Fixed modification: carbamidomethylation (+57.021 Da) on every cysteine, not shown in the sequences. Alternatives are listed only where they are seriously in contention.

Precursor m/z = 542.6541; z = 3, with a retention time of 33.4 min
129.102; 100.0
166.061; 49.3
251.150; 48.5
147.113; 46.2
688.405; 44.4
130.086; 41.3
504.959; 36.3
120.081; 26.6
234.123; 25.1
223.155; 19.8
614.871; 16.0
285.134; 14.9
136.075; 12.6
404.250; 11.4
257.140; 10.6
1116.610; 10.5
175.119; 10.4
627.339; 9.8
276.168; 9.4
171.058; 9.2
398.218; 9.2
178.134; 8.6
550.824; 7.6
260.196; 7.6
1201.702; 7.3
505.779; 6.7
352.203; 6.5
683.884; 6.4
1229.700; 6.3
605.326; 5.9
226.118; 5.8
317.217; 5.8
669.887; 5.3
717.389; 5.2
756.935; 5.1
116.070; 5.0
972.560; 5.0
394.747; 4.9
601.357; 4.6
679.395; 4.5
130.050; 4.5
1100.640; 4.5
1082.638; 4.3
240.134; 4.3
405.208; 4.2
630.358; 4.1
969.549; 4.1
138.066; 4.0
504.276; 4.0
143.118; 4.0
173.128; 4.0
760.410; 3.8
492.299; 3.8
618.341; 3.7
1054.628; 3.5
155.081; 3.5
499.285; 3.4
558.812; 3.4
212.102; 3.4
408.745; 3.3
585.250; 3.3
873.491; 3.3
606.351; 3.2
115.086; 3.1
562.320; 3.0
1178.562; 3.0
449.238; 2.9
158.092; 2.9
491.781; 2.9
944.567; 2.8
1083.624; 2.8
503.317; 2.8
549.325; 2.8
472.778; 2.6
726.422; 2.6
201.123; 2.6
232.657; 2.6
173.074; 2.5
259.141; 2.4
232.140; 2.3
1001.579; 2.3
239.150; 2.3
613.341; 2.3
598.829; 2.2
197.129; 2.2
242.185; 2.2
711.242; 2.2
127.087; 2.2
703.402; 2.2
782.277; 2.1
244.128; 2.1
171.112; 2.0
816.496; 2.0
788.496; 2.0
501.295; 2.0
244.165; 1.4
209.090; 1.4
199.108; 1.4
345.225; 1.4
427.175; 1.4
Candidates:
1. IHFKVNRDIVSGLK (0.99)
Modified residues: none
Chemical formula: C74H124N22O19
Monoisotopic mass: 1624.9413 Da
Error: -0.5 ppm
Explained intensity: 56%
Bonds covered: 11 of 13
Species: Homo sapiens
Observed mass: 1624.940 Da
Residues whose order the peaks leave open: N6-D8
Matched peaks: 129.102 = y1-H2O, 251.150 = b2, 147.113 = y1, 688.405 = y12^2+, 130.086 = y1-NH3, 504.959 = y13^3+, 120.081 = imm(F), 223.155 = a2, 614.871 = y11^2+, 404.250 = y4, 398.218 = b3, 550.824 = y10^2+, 260.196 = y2, 505.779 = b8^2+, 683.884 = b12^2+, 226.118 = int. VSG-H2O, 317.217 = y3, 756.935 = y13^2+, 679.395 = y12-H2O^2+, 1100.640 = y10, 1082.638 = y10-H2O, 562.320 = b9^2+, 503.317 = y5, 1001.579 = y9, 242.185 = y2-H2O, 244.128 = int. VSG, 501.295 = y9^2+

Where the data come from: The sample comes from Homo sapiens. Experimental condition: clinical group: rheumatoid arthritis; material: CD14+ monocytes; method: LC-MS/MS Q Exactive. Enzyme: trypsin. Method used for fragmentation: HCD.